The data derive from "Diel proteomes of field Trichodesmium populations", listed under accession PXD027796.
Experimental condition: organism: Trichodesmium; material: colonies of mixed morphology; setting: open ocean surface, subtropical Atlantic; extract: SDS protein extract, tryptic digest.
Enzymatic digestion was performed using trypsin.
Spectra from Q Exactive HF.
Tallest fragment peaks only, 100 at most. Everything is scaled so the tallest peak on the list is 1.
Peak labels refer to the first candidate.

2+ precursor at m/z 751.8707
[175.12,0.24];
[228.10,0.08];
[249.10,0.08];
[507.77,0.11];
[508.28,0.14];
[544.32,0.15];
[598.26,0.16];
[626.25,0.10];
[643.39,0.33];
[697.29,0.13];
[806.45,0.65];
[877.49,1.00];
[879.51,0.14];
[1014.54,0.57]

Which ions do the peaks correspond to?
y(1) 175.12, y(4) 544.32, y(5) 643.39, y(6) 806.45, y(7) 877.49, y(8) 1014.54, y(8)++ 507.77, b(6) 626.25, b(7) 697.29, b(3)-H2O 228.10, a(6) 598.26, y(8)++ isotope 508.28

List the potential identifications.
GSTDQHAYVQQLR, secure, 99%

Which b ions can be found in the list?
b6 and b7.

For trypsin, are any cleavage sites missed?
No missed sites.

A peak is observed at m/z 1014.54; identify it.
m/z 1014.54 is due to y(8), that is, the last 8 residues (HAYVQQLR), charge 1+.

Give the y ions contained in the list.
y1, y4, y5, y6, y7 and y8.